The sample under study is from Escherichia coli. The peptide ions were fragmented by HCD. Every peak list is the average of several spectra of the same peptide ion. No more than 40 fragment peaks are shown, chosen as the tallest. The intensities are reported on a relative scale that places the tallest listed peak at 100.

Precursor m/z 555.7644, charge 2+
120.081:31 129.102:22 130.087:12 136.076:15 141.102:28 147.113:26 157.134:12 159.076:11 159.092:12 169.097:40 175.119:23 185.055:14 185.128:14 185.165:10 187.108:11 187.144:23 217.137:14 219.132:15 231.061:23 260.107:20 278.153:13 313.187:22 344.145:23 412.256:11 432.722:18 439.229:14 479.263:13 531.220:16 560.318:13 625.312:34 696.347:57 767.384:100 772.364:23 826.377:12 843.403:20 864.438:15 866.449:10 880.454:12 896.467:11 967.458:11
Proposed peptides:
1) DDIAAWTYR - 0.99
Modified residues: none; Formula: C50H71N13O16; Bond coverage: 6 of 8; Source protein: NADH-quinone oxidoreductase subunit G (nuoG, P33602); Location: 440-448; Species: Escherichia coli; Residues the ladder does not order: T7-Y8
Fragment matches: 136.076 [Imm-Y] | 159.092 [Imm-W] | 175.119 [y1] | 231.061 [b2] | 344.145 [b3] | 439.229 [y3] | 625.312 [y4] | 696.347 [y5] | 767.384 [y6]